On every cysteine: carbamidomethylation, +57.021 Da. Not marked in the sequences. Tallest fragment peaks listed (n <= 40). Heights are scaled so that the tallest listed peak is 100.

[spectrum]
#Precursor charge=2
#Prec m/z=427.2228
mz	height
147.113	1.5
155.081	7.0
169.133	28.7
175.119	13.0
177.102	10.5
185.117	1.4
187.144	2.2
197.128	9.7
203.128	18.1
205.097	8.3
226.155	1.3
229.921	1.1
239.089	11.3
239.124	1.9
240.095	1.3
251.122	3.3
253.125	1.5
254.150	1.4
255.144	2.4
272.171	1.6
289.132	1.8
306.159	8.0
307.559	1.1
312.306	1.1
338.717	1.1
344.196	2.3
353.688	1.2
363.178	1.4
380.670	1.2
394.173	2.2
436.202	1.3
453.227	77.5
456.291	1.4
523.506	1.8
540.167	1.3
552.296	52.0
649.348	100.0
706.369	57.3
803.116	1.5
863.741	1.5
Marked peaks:
175.119 y1 +R
306.159 y2 +M
453.227 y3 +F
552.296 y4 +V
649.348 y5 +P
706.369 y6 +G
353.688 y6++
205.097 b2 +FG
289.132 y2-NH3
436.202 y3-NH3
177.102 a2
155.081 internal GP
169.133 internal PV-CO
197.128 internal PV
254.150 internal GPV
344.196 internal PVF
ID: FGPVFMR - secure, 99%
Monoisotopic mass: 852.4316 Da
Precursor mass error: -0.7 ppm
Backbone bonds with an ion: 6 of 6
Source protein: Pentatricopeptide repeat-containing protein 2, mitochondrial (Ptcd2, Q8R3K3)
Species: Mus musculus
Precursor neutral mass: 852.431 Da
Order taken from the database: none

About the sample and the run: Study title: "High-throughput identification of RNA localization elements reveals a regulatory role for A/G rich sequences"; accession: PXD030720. The biological source of the sample is Mus musculus. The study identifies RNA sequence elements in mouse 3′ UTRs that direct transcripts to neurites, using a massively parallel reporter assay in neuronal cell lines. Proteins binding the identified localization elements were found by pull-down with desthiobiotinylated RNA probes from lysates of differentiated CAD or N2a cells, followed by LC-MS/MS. Experimental condition: material: RNA pull-down eluate from differentiated neuronal cell lysate; extract: desthiobiotinylated RNA affinity purification. The sample was digested using trypsin. Which instrument? Q Exactive HF. Fragment m/z values are singly charged equivalents where a charge could be assigned, and as recorded otherwise.